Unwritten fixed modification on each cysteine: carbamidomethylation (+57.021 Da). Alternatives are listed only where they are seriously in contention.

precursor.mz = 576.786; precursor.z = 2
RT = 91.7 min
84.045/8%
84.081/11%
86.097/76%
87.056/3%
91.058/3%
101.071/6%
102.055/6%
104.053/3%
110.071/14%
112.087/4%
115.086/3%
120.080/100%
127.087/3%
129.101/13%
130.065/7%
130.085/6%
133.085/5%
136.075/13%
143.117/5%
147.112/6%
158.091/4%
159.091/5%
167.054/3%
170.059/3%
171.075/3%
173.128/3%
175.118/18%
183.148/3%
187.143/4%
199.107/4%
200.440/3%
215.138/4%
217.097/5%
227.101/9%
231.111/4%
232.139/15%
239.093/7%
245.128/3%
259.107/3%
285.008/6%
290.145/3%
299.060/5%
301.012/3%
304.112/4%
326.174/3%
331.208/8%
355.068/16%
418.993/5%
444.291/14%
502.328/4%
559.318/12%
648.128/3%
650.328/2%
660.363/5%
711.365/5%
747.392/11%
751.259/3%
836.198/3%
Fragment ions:
* 175.118 = y1
* 232.139 = y2
* 331.208 = y3
* 444.291 = y4
* 559.318 = y5
* 660.363 = y6
* 747.392 = y7
* 259.107 = b2
* 158.091 = y1-NH3
* 84.045 = a1
* 231.111 = a2
* 304.112 = internal-STD
* 86.097 = Imm-L/I
* 101.071 = Imm-Q
* 112.087 = Imm-R-NH3
* 120.080 = Imm-F
Possible sequences:
  [Gln->pyro-Glu]-QFFSTDLVGR, very high, 99%
Calculated monoisotopic mass: 1151.5611 Da; Backbone bonds with an ion: 8 of 9; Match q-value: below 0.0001; Precursor neutral mass: 1151.557 Da; Stretches of unproven order: Q1-F2

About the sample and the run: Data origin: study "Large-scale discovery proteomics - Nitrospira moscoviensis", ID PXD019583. Taxonomy: Nitrospira moscoviensis. The sample: run type: fraction series; strain: M-1; genome: NZ_CP011801.1; material: cells; medium: NOB mineral salts medium with nitrite; setting: membrane bioreactor, steady state; extract: soluble protein fraction, high pH reversed-phase fractionated; fraction: high pH fraction 6. The peptides result from digestion with trypsin. What were the spectra measured on? Q Exactive.